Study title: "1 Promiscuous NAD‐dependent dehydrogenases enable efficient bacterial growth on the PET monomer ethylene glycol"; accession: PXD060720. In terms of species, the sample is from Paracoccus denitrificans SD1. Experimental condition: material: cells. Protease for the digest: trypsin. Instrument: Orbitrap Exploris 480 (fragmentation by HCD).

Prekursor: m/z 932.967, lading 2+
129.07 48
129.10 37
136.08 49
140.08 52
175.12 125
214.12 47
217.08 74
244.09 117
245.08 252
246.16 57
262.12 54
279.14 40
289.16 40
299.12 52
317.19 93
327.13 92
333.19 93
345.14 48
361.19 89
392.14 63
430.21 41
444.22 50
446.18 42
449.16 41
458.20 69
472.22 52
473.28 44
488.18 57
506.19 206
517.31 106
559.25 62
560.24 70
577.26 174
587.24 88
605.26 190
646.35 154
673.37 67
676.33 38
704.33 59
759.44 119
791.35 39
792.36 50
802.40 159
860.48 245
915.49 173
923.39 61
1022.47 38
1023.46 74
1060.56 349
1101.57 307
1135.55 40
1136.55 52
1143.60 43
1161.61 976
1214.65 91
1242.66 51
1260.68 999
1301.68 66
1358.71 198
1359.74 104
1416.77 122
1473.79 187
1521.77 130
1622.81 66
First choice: DEFGGVVTEATIESLAAR
Probability correct: 0.99
Formula: C80H129N21O30
Cleavages seen: 14 of 17
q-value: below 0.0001
Taxon: Paracoccus denitrificans
Observed mass: 1863.919 Da
Residues whose order the peaks leave open: D1-E2, E9-A10, S14-L15
Identified fragments: y1 (175.12); y2 (246.16); y3 (317.19); y5 (517.31); y6 (646.35); y7 (759.44); y8 (860.48); y10 (1060.56); y11 (1161.61); y12 (1260.68); y13 (1359.74); y14 (1416.77); y15 (1473.79); b2 (245.08); b3 (392.14); b4 (449.16); b5 (506.19); b6 (605.26); b7 (704.33); y11-18 (1143.60); y12-18 (1242.66); b5-18 (488.18); b6-18 (587.24); a2 (217.08); a6 (577.26); a7 (676.33); int(GGV) (214.12); int(FGG) (262.12); int(FGGV) (361.19)